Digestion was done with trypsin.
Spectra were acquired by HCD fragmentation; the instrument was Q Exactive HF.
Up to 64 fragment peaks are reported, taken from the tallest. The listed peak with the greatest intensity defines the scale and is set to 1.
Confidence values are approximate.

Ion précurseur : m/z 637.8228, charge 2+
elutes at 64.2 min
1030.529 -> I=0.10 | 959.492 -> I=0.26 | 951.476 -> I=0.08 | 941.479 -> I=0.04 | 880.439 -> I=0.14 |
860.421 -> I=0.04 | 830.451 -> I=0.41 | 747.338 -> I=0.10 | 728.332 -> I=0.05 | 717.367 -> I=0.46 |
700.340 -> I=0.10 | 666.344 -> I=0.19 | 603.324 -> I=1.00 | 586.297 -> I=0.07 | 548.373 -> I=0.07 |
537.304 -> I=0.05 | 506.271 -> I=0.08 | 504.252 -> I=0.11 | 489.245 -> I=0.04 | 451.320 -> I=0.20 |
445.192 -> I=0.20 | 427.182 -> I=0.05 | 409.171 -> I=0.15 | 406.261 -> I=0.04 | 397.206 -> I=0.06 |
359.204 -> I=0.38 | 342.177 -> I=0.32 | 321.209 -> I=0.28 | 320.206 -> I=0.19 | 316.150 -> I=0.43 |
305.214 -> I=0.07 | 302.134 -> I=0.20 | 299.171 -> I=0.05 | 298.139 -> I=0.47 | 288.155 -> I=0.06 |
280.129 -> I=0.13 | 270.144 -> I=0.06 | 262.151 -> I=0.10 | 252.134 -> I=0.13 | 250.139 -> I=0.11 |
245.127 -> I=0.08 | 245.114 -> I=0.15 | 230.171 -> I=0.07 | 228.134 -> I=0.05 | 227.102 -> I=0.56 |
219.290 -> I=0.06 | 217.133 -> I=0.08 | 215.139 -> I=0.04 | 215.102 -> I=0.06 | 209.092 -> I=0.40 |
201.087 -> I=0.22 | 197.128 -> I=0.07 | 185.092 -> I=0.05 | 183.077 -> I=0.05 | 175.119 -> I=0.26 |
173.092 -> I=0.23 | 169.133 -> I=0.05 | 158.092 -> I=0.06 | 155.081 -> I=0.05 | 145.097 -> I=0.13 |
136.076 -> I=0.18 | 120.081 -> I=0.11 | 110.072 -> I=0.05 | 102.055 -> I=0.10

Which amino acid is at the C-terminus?
It is arginine (R).

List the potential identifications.
#1 [Acetyl]-TTAELNPFPSR (almost certain, 99%)

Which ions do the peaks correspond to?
{"175.119": "y1", "262.151": "y2", "359.204": "y3", "506.271": "y4", "603.324": "y5", "717.367": "y6", "830.451": "y7", "959.492": "y8", "1030.529": "y9", "245.114": "b2", "316.150": "b3", "445.192": "b4", "158.092": "y1-NH3", "245.127": "y2-NH3", "342.177": "y3-NH3", "489.245": "y4-NH3", "586.297": "y5-NH3", "700.340": "y6-NH3", "941.479": "y8-H2O", "227.102": "b2-H2O", "298.139": "b3-H2O", "427.182": "b4-H2O", "288.155": "a3", "145.097": "internal TA-CO", "155.081": "internal TA-H2O", "173.092": "internal TA", "183.077": "internal AE-H2O", "185.092": "internal PS", "201.087": "internal AE", "228.134": "internal LN", "302.134": "internal TAE", "102.055": "immonium E", "120.081": "immonium F"}